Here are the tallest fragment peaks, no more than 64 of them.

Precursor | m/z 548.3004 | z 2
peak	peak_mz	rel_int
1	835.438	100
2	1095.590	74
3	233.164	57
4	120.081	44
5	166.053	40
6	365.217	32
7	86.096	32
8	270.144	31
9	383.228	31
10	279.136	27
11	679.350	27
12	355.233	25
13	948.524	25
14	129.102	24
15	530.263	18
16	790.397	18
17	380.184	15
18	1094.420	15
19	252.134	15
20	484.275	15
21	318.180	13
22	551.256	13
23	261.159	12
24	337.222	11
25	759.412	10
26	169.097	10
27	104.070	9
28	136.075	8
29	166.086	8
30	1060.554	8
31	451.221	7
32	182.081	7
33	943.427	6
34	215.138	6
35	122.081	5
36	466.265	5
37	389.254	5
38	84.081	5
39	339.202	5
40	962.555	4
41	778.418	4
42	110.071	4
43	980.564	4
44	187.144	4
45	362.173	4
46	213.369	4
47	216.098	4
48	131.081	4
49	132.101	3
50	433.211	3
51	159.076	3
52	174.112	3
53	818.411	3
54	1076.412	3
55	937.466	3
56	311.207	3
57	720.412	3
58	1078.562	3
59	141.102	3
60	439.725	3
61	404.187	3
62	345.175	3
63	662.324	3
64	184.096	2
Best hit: FIGVKFRND
Confidence in the match: firm
Modifications: none | Elemental formula: C51H78N14O13 | Calculated monoisotopic mass: 1094.5873 Da | Intensity explained: 47% | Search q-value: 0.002 | Organism: Homo sapiens | Residues the ladder does not order: R7-N8
Explained peaks: {"y3": 404.187, "y4": 551.256, "y5": 679.350, "y6": 778.418, "y7": 835.438, "y8": 948.524, "b2": 261.159, "b3": 318.180, "b8": 962.555, "y5-NH3": 662.324, "y7-NH3": 818.411, "a2": 233.164, "prec": 1095.590, "imm K-NH3": 84.081, "imm L/I": 86.096, "imm F": 120.081}

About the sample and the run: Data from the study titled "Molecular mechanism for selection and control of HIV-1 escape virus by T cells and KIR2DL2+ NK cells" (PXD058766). The study covers Homo sapiens and Human immunodeficiency virus 1. Experimental condition: strain: CD4.221-C*12:02; material: B lymphoblastoid cells; treatment: HIV-1 NL4-3 infection; genotype: virus wild type; time: 3 days post infection; extract: HLA class I peptides (W6/32 immunoprecipitation); fraction: even fraction pool. No protease was used to prepare these peptides. Instrument used: Q Exactive HF.